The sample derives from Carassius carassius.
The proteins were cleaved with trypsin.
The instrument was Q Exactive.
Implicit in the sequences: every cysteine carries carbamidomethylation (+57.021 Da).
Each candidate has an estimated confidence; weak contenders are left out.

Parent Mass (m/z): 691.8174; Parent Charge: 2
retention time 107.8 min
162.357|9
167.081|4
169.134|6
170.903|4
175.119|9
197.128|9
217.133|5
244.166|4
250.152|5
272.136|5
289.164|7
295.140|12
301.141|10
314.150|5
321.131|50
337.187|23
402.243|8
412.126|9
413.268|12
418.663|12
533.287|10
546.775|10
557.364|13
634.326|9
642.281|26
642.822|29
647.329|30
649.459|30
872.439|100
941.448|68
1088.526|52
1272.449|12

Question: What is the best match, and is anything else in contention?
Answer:
#1 VPFS(ph)PQNMLNR [0.99]

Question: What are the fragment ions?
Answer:
169.13,a2
175.12,y1
197.13,b2
272.14,y2-NH3
289.16,y2
402.24,y3
412.13,internal PFS(ph)
533.29,y4
642.28,y10²⁺
642.82,precursor-H3PO4²⁺
647.33,y5
872.44,y7
1088.53,y9-H3PO4

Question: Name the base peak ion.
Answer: m/z 872.439 corresponds to y7, i.e. the last 7 residues (PQNMLNR), charge 1+.

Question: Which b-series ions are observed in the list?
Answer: b2.

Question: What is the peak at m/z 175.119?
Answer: m/z 175.119 is due to y1, that is, the last residue (R), charge 1+.

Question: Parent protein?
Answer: GTPase-activating Rap/Ran-GAP domain-like protein 3 (LOC113075813, A0A6P6N7F5, Carassius auratus), residues 427 to 437 (other genes whose proteins hold it: 2).